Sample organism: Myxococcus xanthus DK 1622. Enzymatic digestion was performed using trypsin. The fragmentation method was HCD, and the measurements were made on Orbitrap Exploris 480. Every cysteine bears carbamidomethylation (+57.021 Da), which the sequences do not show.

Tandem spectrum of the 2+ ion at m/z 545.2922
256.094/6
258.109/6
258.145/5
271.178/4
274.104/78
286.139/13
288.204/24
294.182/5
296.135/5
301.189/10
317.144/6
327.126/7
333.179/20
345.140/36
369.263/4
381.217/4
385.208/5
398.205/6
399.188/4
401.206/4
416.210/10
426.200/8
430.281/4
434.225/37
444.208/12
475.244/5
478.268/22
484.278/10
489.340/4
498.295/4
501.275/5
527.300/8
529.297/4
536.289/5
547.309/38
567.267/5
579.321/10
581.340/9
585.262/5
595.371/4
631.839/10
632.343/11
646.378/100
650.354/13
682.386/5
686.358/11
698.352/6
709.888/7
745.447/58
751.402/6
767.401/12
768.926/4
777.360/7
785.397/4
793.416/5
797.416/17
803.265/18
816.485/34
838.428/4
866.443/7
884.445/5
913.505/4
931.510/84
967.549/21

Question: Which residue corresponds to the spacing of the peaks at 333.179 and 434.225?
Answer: Spacing 101.046 -> threonine (T), residue mass 101.048.

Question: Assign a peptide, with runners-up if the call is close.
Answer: {"SADAVVLTGEK": "99%"}

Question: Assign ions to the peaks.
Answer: 333.18 [y3 +GEK]; 434.23 [y4 +T]; 547.31 [y5 +L]; 646.38 [y6 +V]; 745.45 [y7 +V]; 816.49 [y8 +A]; 931.51 [y9 +D]; 274.10 [b3 +SAD]; 345.14 [b4 +A]; 444.21 [b5 +V]; 258.15 [y2-H2O]; 416.21 [y4-H2O]; 529.30 [y5-H2O]; 913.51 [y9-H2O]; 256.09 [b3-H2O]; 426.20 [b5-H2O]; 317.14 [a4]; 536.29 [p-H2O^2+]; 258.11 [internal-ADA]; 286.14 [internal-DAV]; 385.21 [internal-DAVV]; 401.21 [internal-LTGE]

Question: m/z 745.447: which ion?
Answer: The ion y7 accounts for m/z 745.447: the last 7 residues (VVLTGEK), charge 1+.